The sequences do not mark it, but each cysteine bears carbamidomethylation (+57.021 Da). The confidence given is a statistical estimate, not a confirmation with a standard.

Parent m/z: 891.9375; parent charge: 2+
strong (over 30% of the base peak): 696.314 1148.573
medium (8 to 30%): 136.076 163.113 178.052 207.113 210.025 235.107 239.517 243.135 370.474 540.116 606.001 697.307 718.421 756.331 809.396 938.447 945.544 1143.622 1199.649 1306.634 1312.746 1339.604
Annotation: 696.314 -> y5, 809.396 -> y6 +L, 938.447 -> y7 +E, 1148.573 -> y9 +PI, 1306.634 -> y11 +GT, 235.107 -> b2 +YA, 207.113 -> a2, 243.135 -> LE internal, 136.076 -> Imm-Y
Match: YALEGTPIELPYTCR 0.90
PTMs: only the fixed ones | Formula: C80H123N19O25S | Precursor mass error: -3.0 ppm | Share of listed intensity explained: 58% | Backbone bonds with an ion: 6 of 14 | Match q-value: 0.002 | Measured neutral mass: 1781.860 Da | Order not fixed by the main ion series: Y1-A2, L3-E4, G5-T6, P7-I8, P11-R15

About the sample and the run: Cleaved with trypsin. The instrument was Q Exactive, and the fragmentation method was HCD.